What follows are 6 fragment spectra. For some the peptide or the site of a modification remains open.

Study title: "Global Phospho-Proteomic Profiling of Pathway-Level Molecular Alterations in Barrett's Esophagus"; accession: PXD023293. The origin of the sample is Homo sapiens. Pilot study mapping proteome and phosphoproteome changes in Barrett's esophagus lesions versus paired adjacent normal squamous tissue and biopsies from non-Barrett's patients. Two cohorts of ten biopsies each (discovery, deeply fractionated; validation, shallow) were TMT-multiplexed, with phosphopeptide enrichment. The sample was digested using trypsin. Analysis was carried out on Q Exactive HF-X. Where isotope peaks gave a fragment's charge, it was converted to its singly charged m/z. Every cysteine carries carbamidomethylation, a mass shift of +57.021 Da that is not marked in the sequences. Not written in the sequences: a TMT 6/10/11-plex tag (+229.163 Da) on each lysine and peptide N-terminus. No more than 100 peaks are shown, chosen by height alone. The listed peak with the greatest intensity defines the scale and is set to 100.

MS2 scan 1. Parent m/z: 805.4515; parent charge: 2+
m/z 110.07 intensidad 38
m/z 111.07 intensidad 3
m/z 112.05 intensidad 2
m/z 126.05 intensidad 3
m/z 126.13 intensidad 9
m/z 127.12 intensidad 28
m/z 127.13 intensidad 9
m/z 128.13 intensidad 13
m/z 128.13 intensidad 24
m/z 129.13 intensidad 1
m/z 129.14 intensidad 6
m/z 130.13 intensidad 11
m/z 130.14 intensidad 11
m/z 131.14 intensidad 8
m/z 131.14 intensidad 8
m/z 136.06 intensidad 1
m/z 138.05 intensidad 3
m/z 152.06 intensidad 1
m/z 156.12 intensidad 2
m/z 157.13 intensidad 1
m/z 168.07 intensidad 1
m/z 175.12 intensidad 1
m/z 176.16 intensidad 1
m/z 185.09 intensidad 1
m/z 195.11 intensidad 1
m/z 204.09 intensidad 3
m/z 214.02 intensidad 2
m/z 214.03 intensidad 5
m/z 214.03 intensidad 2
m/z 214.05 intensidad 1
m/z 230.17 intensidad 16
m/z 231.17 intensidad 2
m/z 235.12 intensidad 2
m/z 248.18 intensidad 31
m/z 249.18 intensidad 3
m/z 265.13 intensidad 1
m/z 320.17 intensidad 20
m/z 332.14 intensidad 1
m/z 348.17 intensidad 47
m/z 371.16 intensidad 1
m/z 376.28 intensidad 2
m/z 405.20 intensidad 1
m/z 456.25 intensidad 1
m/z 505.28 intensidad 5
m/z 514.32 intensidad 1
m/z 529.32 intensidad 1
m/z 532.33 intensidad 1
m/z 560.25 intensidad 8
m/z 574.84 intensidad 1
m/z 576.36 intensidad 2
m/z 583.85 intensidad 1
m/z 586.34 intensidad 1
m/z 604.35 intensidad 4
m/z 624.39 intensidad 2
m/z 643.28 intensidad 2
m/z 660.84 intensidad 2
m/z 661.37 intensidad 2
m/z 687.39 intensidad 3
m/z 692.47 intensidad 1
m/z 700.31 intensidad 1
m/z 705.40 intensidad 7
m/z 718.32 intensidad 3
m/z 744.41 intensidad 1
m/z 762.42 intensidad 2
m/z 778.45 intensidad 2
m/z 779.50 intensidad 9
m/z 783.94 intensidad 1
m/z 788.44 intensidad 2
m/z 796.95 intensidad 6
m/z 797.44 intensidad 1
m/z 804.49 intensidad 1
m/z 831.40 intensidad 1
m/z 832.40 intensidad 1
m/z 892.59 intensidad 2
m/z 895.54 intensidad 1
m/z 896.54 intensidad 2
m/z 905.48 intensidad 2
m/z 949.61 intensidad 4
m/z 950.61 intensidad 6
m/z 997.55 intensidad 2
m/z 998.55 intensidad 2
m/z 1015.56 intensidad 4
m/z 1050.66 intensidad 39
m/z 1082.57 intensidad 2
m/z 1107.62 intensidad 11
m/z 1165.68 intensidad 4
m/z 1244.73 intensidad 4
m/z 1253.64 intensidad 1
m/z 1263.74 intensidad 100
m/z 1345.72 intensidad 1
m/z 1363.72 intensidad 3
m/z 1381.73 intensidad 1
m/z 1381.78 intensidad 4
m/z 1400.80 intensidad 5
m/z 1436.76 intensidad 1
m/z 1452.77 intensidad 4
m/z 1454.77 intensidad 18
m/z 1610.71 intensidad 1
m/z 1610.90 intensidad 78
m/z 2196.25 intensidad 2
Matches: no peptide assigned

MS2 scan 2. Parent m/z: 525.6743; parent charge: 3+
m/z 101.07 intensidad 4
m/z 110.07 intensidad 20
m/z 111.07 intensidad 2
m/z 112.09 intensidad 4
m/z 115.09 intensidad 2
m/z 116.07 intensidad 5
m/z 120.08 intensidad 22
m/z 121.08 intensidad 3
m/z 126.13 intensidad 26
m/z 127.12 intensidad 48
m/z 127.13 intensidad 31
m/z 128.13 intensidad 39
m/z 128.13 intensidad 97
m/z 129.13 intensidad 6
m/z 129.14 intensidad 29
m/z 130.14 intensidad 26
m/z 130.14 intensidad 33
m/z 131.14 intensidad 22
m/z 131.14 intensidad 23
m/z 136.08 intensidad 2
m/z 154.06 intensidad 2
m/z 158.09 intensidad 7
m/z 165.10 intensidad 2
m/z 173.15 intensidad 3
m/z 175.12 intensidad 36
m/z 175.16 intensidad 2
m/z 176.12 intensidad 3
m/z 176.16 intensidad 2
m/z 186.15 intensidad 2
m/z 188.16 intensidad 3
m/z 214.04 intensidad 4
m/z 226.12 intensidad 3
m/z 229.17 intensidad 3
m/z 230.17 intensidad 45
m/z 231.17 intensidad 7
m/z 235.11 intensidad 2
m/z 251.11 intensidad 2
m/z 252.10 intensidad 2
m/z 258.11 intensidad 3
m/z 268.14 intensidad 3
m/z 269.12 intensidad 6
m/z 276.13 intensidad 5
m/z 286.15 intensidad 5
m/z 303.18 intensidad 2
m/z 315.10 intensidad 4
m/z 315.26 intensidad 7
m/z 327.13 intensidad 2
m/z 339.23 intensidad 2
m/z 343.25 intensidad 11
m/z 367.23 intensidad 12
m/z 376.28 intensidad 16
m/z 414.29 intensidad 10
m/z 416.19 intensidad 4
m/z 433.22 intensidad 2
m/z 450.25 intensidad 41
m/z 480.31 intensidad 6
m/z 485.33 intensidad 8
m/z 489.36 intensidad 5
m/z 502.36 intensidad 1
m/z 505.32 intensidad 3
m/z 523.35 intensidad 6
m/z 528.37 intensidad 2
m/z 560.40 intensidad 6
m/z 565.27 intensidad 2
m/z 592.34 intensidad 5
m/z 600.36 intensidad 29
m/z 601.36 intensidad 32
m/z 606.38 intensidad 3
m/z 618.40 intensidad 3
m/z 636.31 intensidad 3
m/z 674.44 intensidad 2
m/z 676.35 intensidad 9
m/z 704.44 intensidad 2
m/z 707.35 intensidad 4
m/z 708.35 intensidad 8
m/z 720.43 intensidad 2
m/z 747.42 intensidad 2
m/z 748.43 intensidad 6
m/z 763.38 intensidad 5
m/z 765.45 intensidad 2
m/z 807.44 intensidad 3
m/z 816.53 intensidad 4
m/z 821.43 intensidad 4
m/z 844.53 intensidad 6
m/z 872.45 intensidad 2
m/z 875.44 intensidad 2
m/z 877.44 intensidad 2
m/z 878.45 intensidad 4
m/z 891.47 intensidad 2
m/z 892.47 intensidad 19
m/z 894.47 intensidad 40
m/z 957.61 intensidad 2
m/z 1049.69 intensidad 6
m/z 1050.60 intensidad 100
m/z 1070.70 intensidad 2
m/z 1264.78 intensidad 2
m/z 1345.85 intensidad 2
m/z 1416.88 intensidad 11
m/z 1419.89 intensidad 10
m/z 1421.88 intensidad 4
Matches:
1. KQEILEK (very weak)
2. QLEKLEK (very weak)
The evidence is split between these peptides.
Fragment ions, taking the likeliest candidate: 376.28 (y1 +K), 505.32 (y2 +E), 618.40 (y3 +L), 844.53 (b3 +KQE), 957.61 (b4 +I), 1070.70 (b5 +L), 816.53 (a3), 101.07 (Q immonium), 230.17 (whole tag), 126.13 (tag reporter), 127.12 (tag reporter), 127.13 (tag reporter), 128.13 (tag reporter), 128.13 (tag reporter), 129.13 (tag reporter), 129.14 (tag reporter), 130.14 (tag reporter), 130.14 (tag reporter), 131.14 (tag reporter), 131.14 (tag reporter), 231.17 (whole tag isotope)

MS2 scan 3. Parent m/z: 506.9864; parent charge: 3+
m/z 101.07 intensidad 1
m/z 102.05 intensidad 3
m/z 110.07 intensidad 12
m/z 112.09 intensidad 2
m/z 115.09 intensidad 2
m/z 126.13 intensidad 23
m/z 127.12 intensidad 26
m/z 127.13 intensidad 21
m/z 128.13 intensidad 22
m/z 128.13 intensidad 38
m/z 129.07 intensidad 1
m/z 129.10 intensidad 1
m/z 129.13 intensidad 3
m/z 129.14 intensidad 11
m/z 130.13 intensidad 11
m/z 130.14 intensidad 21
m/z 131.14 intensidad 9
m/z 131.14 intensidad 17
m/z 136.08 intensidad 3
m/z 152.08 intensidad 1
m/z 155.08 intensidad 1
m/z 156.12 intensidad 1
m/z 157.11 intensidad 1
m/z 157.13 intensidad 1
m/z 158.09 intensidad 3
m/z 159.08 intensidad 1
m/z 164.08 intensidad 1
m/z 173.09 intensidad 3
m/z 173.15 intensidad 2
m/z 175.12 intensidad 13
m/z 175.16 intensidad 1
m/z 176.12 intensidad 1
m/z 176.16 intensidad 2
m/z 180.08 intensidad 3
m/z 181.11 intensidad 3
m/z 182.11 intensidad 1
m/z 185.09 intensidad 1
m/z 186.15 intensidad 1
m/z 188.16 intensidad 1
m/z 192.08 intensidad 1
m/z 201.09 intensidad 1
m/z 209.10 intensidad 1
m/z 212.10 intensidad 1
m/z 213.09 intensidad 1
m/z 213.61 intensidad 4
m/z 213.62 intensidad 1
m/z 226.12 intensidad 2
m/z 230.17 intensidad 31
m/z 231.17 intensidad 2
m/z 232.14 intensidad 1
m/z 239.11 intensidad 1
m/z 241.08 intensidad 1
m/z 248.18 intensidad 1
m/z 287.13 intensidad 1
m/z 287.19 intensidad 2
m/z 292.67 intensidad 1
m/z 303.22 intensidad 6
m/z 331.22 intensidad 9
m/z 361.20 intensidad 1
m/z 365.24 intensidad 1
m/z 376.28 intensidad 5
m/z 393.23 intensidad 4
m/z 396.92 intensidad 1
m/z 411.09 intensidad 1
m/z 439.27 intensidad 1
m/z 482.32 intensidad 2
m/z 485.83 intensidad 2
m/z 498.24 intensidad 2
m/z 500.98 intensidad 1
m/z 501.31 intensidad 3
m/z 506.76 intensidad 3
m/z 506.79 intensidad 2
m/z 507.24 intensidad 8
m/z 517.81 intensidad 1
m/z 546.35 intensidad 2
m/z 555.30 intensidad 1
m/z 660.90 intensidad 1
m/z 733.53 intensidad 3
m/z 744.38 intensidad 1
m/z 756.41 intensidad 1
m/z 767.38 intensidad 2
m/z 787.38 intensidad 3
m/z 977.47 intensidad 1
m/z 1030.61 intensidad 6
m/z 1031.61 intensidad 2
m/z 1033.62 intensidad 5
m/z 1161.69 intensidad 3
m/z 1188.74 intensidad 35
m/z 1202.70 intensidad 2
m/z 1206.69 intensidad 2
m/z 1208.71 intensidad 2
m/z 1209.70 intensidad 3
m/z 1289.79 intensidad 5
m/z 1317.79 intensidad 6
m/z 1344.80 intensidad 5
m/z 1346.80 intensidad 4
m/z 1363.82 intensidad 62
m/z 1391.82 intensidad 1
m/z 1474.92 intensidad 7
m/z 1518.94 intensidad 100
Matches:
1. TPQTEKK (moderate)
Fragment ions: 376.28 (y1 +K), 733.53 (y2 +K), 482.32 (y4++ +TE), 546.35 (y5++ +Q), 1188.74 (y6 +P), 396.92 (y6+++), 331.22 (b1 +T), 303.22 (a1), 500.98 (p-H2O+++), 501.31 (p-NH3+++), 1518.94 (p), 101.07 (Q immonium), 102.05 (E immonium), 230.17 (whole tag), 126.13 (tag reporter), 127.12 (tag reporter), 127.13 (tag reporter), 128.13 (tag reporter), 128.13 (tag reporter), 129.13 (tag reporter), 129.14 (tag reporter), 130.13 (tag reporter), 130.14 (tag reporter), 131.14 (tag reporter), 131.14 (tag reporter), 231.17 (whole tag isotope)

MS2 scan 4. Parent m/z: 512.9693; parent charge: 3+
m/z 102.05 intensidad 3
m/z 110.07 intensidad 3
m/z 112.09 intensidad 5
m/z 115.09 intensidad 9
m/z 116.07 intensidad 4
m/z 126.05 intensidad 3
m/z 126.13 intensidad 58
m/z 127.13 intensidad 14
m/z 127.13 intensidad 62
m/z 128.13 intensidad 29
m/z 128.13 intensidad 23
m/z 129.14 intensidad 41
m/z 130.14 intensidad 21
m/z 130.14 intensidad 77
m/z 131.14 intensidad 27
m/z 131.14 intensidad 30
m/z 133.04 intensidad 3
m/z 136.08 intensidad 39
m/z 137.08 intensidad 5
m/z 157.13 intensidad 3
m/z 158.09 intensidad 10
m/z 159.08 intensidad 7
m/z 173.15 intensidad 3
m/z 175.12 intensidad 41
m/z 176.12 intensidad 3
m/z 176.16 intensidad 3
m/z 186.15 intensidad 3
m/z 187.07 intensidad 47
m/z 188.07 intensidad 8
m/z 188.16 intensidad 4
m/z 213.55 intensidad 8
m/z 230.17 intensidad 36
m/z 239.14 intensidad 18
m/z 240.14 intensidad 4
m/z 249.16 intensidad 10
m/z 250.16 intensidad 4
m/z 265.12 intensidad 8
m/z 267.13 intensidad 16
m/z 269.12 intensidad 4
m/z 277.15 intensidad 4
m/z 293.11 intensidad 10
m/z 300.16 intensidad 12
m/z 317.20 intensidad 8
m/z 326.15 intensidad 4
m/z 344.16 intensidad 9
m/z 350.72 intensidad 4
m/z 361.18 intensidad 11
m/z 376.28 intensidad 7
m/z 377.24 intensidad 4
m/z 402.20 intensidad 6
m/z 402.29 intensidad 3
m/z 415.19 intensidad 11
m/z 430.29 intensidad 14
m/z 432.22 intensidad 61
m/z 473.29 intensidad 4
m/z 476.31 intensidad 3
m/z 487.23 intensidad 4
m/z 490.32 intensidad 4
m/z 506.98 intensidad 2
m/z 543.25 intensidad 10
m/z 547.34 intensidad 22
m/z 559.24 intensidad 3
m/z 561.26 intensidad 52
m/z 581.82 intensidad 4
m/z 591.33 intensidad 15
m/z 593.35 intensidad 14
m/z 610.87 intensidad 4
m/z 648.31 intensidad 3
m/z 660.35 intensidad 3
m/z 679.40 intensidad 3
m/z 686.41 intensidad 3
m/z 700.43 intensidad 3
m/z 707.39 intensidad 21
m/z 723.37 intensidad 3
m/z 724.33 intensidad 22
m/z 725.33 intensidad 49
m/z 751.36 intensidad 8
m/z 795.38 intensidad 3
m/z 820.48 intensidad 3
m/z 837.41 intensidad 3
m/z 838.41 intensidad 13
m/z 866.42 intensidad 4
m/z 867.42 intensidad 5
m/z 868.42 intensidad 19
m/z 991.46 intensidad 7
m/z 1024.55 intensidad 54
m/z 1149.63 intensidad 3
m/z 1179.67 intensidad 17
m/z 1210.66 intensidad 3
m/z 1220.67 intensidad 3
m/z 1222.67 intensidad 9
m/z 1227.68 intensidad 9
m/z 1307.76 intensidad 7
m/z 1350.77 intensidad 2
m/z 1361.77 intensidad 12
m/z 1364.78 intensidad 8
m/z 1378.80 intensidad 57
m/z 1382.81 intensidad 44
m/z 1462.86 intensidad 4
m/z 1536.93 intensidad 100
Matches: no reliable match

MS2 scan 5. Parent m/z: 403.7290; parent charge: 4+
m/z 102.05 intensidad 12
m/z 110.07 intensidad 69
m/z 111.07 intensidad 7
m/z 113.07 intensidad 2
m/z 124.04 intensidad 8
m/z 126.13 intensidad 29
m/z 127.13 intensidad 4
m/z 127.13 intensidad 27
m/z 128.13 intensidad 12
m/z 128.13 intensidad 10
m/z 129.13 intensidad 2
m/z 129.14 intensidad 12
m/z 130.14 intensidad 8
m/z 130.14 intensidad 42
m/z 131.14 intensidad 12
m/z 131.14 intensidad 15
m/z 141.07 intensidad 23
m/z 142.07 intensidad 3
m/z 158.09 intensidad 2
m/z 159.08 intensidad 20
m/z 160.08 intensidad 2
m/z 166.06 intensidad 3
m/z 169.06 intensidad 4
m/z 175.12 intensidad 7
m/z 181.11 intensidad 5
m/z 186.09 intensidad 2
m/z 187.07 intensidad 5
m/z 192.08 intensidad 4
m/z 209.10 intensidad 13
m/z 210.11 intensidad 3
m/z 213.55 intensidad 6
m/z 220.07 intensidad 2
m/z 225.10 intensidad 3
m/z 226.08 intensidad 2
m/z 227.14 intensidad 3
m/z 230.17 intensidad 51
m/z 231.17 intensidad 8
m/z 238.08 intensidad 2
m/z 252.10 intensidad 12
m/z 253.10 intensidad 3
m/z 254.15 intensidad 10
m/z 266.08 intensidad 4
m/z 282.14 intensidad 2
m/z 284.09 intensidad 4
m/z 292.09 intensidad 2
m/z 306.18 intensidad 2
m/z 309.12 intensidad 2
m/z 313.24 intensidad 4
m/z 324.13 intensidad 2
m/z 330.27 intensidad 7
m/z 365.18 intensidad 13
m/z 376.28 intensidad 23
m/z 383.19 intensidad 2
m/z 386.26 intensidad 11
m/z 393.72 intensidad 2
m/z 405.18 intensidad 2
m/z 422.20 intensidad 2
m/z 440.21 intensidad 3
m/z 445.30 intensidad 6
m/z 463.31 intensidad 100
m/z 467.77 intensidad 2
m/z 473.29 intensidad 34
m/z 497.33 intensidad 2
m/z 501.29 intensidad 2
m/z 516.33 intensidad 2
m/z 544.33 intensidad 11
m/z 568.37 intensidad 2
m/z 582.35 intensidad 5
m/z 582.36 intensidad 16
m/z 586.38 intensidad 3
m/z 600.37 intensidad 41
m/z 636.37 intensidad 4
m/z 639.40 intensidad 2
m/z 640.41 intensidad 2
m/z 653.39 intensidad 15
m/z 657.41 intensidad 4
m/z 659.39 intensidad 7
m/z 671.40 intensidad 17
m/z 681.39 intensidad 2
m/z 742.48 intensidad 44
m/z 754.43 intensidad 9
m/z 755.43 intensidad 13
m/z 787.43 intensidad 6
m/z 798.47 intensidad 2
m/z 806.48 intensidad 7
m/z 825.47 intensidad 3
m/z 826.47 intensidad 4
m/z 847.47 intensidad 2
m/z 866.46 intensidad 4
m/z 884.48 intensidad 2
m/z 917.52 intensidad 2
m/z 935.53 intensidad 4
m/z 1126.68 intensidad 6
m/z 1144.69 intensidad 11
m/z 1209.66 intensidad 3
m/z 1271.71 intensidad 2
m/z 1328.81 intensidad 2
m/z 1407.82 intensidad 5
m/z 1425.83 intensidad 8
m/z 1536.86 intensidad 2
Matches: unknown

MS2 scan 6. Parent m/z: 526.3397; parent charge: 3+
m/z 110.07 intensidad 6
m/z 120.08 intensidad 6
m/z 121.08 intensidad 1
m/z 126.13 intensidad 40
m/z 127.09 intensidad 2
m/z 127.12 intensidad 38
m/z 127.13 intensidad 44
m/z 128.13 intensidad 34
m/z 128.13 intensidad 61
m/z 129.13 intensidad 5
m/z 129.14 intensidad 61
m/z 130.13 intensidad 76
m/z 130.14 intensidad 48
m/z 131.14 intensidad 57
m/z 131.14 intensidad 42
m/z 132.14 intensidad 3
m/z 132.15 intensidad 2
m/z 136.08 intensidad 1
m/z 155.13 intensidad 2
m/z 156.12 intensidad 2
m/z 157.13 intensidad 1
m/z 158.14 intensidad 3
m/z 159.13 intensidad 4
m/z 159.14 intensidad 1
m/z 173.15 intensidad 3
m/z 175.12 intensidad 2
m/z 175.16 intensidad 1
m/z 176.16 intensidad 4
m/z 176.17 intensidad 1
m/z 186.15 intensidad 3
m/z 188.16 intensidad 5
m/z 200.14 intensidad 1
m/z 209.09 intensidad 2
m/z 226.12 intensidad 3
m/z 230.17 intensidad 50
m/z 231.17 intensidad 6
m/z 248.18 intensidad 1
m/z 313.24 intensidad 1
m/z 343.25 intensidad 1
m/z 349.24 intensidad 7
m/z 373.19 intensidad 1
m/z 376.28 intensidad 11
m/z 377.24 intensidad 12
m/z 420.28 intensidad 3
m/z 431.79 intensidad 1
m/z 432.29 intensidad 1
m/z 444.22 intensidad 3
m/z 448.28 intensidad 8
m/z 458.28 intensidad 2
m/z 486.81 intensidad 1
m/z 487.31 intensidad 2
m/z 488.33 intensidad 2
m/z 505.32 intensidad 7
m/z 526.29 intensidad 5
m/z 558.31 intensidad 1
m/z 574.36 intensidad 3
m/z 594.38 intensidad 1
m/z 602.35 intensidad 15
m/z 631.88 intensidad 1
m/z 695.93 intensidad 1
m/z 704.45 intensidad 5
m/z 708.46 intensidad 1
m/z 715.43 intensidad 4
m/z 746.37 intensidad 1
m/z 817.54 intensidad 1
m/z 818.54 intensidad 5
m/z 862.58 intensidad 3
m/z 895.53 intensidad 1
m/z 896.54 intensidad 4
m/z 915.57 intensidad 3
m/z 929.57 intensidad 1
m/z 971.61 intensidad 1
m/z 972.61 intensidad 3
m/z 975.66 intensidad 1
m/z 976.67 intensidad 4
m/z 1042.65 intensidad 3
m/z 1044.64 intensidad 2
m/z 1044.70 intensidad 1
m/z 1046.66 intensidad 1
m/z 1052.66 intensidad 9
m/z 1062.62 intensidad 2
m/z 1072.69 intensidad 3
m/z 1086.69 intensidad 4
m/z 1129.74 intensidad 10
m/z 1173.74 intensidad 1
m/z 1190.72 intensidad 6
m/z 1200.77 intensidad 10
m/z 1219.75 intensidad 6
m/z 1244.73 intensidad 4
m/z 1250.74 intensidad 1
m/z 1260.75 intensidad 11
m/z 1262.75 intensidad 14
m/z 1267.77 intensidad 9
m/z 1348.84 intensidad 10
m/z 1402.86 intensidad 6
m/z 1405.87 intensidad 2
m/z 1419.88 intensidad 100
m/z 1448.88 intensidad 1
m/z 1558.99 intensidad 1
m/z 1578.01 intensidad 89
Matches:
1. ERSLKEK (very weak)
Fragment ions: 376.28 (y1 +K), 505.32 (y2 +E), 862.58 (y3 +K), 431.79 (y3++), 975.66 (y4 +L), 488.33 (y4++), 602.35 (b3 +ERS), 715.43 (b4 +L), 1072.69 (b5 +K), 487.31 (y2-H2O), 1200.77 (y6-H2O), 574.36 (a3), 1044.70 (a5), 230.17 (whole tag), 126.13 (tag reporter), 127.12 (tag reporter), 127.13 (tag reporter), 128.13 (tag reporter), 128.13 (tag reporter), 129.13 (tag reporter), 129.14 (tag reporter), 130.13 (tag reporter), 130.14 (tag reporter), 131.14 (tag reporter), 131.14 (tag reporter), 132.14 (tag reporter isotope), 132.15 (tag reporter isotope), 231.17 (whole tag isotope), 432.29 (y3++ isotope)